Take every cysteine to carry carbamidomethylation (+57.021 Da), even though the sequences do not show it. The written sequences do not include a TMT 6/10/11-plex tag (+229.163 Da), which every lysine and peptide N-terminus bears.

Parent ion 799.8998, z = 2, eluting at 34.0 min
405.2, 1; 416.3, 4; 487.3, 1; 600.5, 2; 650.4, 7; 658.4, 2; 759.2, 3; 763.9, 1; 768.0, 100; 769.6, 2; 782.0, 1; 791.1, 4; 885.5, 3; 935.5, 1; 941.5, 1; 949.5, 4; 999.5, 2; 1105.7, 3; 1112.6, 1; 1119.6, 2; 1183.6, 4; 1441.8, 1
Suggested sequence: ADALSM(+15.99)DNCK (fairly confident)
PTMs: oxidation on M6
Molecular formula: C59[13C]8H113N15[15N]2O23S2
Calculated monoisotopic mass: 1597.7846 Da
Precursor error: +0.3 ppm
Intensity explained: 18%
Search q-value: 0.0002
Species: Homo sapiens
Observed mass: 1597.785 Da
Interpreted peaks: b2 = 416.3 | b3 = 487.3 | b4 = 600.5 | y3 = 650.4 | prec-H2O++ = 791.1 | b7 = 949.5 | y7 = 1112.6 | y8 = 1183.6

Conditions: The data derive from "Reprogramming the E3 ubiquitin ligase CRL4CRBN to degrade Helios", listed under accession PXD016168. organism=Homo sapiens. The sample: run type: fraction series; strain: Jurkat; material: cells; health: T-cell acute lymphoblastic leukemia cell line; time: 4 hours; tmt channels: vehicle (DMSO) x3, ALV1 1 µM, ALV2 1 µM; fraction: 23. Proteolysis: trypsin. Mass spectrometer: Orbitrap Fusion Lumos. Fragmentation method: CID. Low-resolution MS/MS; allow 0.5 m/z on fragment masses.